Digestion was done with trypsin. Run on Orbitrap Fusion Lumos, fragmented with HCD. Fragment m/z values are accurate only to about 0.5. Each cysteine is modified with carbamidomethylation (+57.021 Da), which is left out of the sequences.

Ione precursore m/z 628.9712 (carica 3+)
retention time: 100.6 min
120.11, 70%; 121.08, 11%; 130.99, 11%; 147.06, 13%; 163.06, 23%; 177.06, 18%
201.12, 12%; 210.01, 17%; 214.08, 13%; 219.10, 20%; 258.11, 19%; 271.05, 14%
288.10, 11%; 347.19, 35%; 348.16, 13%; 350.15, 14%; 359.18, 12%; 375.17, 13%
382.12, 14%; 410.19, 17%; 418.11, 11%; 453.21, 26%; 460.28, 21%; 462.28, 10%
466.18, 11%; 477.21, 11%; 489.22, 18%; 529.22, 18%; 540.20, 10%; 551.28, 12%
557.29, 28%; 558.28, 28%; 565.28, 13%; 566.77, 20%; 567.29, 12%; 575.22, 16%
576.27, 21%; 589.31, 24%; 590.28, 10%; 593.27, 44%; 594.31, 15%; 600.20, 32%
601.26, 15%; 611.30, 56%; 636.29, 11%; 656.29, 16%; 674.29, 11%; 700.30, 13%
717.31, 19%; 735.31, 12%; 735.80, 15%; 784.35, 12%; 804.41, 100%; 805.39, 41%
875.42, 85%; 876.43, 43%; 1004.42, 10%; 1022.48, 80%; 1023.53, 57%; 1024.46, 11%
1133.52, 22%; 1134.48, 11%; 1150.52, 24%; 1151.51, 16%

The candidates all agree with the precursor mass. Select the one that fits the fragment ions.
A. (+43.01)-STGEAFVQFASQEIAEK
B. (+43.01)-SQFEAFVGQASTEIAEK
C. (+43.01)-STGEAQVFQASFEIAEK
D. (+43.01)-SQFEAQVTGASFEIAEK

A = (+43.01)-STGEAFVQFASQEIAEK. The matched b and y ions number 16 for A, 7 for B, 8 for C and 7 for D.

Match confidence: 0.85
Assignments: 147.06 y1; 347.19 y3; 460.28 y4; 589.31 y5; 804.41 y7; 875.42 y8; 1022.48 y9; 1150.52 y10; 130.99 b1; 418.11 b4; 489.22 b5; 636.29 b6; 735.31 b7; 258.11 y2-H2O; 700.30 y6-NH3; 1133.52 y10-NH3; 214.08 b2-H2O; 271.05 b3-H2O; 717.31 y6 or b7-H2O; 120.11 F immonium; 590.28 y5 13C; 876.43 y8 13C; 1023.53 y9 13C; 1134.48 y10-NH3 13C; 1151.51 y10 13C